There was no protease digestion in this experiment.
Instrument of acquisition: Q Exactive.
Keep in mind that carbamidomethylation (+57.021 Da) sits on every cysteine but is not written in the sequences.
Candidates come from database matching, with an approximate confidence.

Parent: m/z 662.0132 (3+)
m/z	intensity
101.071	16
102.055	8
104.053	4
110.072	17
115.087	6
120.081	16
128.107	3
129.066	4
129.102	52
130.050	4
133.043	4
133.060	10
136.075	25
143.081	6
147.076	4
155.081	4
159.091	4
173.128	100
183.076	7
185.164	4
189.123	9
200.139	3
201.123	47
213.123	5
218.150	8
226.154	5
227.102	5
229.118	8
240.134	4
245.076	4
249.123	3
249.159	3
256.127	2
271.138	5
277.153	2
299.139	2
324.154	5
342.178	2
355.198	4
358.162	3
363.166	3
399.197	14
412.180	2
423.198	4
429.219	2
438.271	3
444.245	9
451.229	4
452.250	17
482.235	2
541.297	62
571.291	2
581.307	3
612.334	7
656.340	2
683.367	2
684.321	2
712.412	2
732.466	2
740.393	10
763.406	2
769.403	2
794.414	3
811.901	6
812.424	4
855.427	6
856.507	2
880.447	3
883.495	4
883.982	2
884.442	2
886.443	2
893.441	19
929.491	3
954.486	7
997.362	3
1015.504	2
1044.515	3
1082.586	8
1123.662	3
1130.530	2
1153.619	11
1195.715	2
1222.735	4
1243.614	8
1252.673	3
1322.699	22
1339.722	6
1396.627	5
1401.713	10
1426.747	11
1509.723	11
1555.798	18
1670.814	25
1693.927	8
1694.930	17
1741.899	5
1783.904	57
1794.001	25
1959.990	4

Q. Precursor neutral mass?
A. Neutral mass: 1983.018 Da; formula: (m/z − 1.00728) × 3.

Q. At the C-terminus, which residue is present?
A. That is alanine (A).

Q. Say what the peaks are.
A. 218.150 (y2 +KA), 444.245 (y4 +PE), 541.297 (y5 +P), 612.334 (y6 +A), 683.367 (y7 +A), 740.393 (y8 +G), 855.427 (y9 +D), 954.486 (y10 +V), 1082.586 (y11 +K), 1153.619 (y12 +A), 1339.722 (y14 +SV), 1426.747 (y15 +S), 1555.798 (y16 +E), 1670.814 (y17 +D), 1783.904 (y18 +L), 201.123 (b2 +TV), 200.139 (y2-H2O), 1322.699 (y14-NH3), 884.442 (b9-H2O), 173.128 (a2), 656.340 (p-NH3+++), 101.071 (internal-GA-CO), 115.087 (internal-AA-CO), 129.066 (internal-GA), 143.081 (internal-AA), 227.102 (internal-PE), 229.118 (internal-LD), 240.134 (internal-AAP), 245.076 (internal-DE), 324.154 (internal-PPE), 355.198 (internal-PEK), 358.162 (internal-LDE), 452.250 (internal-PPEK), 102.055 (immonium E)

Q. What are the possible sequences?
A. TVLDESSVAKVDGAAPPEKA
Chance of being right: 99%